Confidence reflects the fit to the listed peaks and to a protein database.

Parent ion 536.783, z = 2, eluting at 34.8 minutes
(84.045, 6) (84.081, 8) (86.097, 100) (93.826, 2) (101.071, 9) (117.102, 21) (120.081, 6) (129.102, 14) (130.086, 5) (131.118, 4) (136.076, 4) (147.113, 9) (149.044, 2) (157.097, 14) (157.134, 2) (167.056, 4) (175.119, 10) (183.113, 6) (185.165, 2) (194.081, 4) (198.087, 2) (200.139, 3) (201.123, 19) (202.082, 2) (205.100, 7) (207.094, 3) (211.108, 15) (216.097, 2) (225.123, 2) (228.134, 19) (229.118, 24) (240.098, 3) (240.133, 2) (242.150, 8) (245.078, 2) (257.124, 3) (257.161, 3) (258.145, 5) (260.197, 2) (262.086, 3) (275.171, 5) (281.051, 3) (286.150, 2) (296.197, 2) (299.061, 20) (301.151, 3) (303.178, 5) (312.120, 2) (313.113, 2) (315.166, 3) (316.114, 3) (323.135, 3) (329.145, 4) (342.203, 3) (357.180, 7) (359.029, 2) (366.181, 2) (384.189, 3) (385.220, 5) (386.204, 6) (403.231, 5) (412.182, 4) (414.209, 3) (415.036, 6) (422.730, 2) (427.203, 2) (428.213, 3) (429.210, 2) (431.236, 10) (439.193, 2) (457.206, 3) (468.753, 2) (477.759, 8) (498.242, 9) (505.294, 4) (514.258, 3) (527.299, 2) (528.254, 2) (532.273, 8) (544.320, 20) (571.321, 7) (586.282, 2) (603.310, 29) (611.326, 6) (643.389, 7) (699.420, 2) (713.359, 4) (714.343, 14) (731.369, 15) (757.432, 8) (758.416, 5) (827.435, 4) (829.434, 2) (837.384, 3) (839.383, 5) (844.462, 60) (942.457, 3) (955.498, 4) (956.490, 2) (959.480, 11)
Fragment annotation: 84.045 immonium E-H2O, 84.081 immonium K-NH3, 86.097 immonium L/I, 101.071 immonium Q, 129.102 y1-H2O+, 130.086 y1-NH3+, 147.113 y1+, 201.123 a2+, 211.108 b2-H2O+, 229.118 b2+, 242.150 internal IQ, 257.124 internal QQ, 257.161 y2-H2O+, 258.145 y2-NH3+, 275.171 y2+, 329.145 internal QAE, 342.203 b3+, 357.180 y6-H2O++, 385.220 y3-H2O+, 386.204 y3-NH3+, 403.231 y3+, 422.730 y7++, 428.213 internal DIQA, 457.206 internal QAEQ, 514.258 y4-H2O+, 532.273 y4+, 586.282 y5-NH3+, 603.310 y5+, 713.359 y6-H2O+, 714.343 y6-NH3+, 731.369 y6+, 942.457 y8-NH3+, 959.480 y8+
Proposed peptides:
#1 IDIQAEQQK 99%
Chemical formula: C45H77N13O17
Monoisotopic mass: 1071.5560 Da
Matched intensity: 49%
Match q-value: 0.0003
Neutral mass: 1071.551 Da
Order not fixed by the main ion series: none
Likely interfering peptide: VQSNVLQQR, 2+, precursor 536.30. Ions: 175.119 y1+, 228.134 b2+, 303.178 y2+, 315.166 b3+, 429.210 b4+, 431.236 y3+, 544.320 y4+, 643.389 y5+, 757.432 y6+, 844.462 y7+

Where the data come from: The analysed material came from Segatella baroniae B14. The protease here was trypsin. The fragmentation method was HCD, and the measurements were made on Q Exactive HF.